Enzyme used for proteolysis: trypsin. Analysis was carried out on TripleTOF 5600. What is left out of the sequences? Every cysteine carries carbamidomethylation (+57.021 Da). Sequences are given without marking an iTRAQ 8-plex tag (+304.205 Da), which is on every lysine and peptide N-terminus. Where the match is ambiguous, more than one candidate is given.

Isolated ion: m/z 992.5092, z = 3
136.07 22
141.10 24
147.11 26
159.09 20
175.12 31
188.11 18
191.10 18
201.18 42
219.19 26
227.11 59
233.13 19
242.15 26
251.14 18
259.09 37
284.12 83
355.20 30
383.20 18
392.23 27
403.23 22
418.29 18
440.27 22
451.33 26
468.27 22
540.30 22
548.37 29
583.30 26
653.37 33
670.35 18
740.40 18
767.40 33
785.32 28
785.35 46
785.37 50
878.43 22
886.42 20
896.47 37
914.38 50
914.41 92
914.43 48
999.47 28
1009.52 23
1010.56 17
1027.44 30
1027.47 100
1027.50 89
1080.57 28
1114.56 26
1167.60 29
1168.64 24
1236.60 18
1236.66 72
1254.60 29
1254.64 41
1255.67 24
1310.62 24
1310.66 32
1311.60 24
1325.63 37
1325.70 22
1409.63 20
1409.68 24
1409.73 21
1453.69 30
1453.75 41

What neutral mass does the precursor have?
Computed: 2974.506 Da. Method: (m/z − 1.00728) × 3.

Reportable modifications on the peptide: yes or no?
Negative.

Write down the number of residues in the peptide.
Residue count: 24.

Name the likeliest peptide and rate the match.
YDSDELPEGVIQASSALENLHLDR (99%)

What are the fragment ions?
175.12: y1+ +R, 403.23: y3+ +LD, 653.37: y5+ +LH, 767.40: y6+ +N, 896.47: y7+ +E, 1080.57: y9+ +AL, 1167.60: y10+ +S, 1254.64: y11+ +S, 1325.70: y12+ +A, 1453.75: y13+ +Q, 1254.60: y23++, 468.27: b1+ +Y, 583.30: b2+ +D, 785.37: b4+ +SD, 914.41: b5+ +E, 1027.47: b6+ +L, 1310.62: b9+ +PEG, 1409.68: b10+ +V, 878.43: y7-H2O+, 440.27: a1+, 886.42: a5+, 284.12: int(PEG), 136.07: imm(Y)

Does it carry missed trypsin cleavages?
It has none.